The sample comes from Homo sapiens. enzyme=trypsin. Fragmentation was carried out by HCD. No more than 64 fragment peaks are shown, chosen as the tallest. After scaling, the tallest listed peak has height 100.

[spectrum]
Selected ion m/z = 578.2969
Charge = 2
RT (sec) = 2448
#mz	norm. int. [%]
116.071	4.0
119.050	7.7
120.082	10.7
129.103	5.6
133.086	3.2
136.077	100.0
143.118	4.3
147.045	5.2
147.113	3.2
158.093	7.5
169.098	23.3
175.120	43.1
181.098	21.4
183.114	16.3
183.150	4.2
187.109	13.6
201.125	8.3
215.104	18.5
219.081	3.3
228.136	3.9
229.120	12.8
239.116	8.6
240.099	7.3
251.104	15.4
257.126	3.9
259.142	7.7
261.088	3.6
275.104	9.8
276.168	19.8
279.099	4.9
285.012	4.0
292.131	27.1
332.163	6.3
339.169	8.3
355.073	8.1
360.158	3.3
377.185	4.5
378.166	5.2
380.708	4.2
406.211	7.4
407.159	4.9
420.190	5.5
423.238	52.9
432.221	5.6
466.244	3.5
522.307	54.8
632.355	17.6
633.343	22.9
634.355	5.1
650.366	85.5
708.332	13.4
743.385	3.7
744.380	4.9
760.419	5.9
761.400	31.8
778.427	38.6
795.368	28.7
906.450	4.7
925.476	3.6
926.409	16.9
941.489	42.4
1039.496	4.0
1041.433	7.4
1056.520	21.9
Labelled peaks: 120.082 [immonium F] | 136.077 [immonium Y] | 158.093 [y1-NH3+] | 175.120 [y1+] | 187.109 [a2+] | 215.104 [b2+] | 228.136 [internal QV] | 251.104 [internal DY-CO] | 257.126 [internal QQ] | 259.142 [y2-NH3+] | 276.168 [y2+] | 279.099 [internal DY] | 292.131 [internal YQ] | 360.158 [b3-H2O+] | 378.166 [b3+] | 380.708 [y6-H2O++] | 406.211 [y3-NH3+] | 407.159 [internal DYQ] | 420.190 [internal YQQ] | 423.238 [y3+] | 522.307 [y4+] | 632.355 [y5-H2O+] | 633.343 [y5-NH3+] | 650.366 [y5+] | 760.419 [y6-H2O+] | 761.400 [y6-NH3+] | 778.427 [y6+] | 941.489 [y7+] | 1039.496 [y8-NH3+] | 1056.520 [y8+]
Hits:
#1 VDYQQVFTR (firm)
PTMs: none | Elemental formula: C52H78N14O16 | Intensity explained: 71% | Protein: U7 snRNA-associated Sm-like protein LSm11 (LSM11, P83369) | Location: 333-341 | Neutral mass: 1154.579 Da | Stretches of unproven order: none